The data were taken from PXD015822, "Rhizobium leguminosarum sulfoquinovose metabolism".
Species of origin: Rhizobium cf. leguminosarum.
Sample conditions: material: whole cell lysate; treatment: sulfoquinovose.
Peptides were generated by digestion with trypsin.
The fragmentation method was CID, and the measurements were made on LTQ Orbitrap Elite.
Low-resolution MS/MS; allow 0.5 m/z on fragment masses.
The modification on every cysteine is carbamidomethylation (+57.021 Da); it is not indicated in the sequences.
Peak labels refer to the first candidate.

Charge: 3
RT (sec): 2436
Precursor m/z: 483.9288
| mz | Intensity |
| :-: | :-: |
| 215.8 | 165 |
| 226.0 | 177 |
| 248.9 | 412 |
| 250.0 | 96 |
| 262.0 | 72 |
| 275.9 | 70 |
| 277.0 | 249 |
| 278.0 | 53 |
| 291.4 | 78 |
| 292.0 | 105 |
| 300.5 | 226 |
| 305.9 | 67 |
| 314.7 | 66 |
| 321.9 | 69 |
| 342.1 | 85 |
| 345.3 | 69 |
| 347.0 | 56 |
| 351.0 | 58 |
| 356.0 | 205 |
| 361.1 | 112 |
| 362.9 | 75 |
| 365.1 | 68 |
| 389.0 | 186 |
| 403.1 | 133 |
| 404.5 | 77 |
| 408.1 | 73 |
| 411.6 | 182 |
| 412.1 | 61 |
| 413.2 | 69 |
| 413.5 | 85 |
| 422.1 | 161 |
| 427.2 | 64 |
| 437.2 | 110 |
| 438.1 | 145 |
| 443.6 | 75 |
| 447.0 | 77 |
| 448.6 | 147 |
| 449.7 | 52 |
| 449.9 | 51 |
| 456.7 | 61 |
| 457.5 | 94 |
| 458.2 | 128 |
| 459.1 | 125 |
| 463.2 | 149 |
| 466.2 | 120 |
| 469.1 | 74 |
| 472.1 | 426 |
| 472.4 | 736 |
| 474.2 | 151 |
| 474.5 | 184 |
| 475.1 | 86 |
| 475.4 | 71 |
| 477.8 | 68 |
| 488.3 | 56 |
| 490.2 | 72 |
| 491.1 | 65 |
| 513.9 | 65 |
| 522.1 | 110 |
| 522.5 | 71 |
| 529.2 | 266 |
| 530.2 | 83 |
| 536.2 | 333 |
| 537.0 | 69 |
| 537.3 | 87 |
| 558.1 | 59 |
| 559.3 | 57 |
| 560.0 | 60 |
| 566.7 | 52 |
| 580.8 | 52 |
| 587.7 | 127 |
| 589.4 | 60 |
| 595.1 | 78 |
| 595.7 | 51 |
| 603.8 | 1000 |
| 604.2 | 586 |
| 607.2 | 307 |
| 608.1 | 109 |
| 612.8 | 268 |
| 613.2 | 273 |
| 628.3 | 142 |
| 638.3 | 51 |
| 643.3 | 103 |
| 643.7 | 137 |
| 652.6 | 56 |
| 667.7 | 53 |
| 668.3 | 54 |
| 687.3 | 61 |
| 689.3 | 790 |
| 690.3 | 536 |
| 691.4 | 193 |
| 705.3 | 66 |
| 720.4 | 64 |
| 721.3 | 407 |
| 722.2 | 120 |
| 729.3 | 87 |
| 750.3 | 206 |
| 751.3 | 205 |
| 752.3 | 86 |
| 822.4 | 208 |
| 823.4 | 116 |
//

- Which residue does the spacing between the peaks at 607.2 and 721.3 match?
  The difference is 114.1, which corresponds to asparagine (N), residue mass 114.0.

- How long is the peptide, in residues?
  It has 13 residues.

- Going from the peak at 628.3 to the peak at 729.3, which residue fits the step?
  The gap comes to 101.0. The residue that fits is threonine (T), residue mass 101.0.

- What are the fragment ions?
  389.0 [y3+ +IEK]; 536.2 [y4+ +F]; 607.2 [y5+ +A]; 721.3 [y6+ +N]; 361.1 [y6++]; 822.4 [y7+ +T]; 411.6 [y7++]; 613.2 [y11++]; 226.0 [b2+ +PK]; 628.3 [b6+]; 729.3 [b7+ +T]; 365.1 [b7++]; 422.1 [b8++ +N]; 458.2 [b9++ +A]; 587.7 [b11++ +FI]; 643.3 [b12-H2O++]; 529.2 [a5+]; 537.0 [y4+ M+1]; 608.1 [y5+ M+1]; 722.2 [y6+ M+1]; 823.4 [y7+ M+1]

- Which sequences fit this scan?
  - PKPSFATNAFIEK (99%)

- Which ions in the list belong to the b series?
  b2, b6, b7, b8, b9 and b11.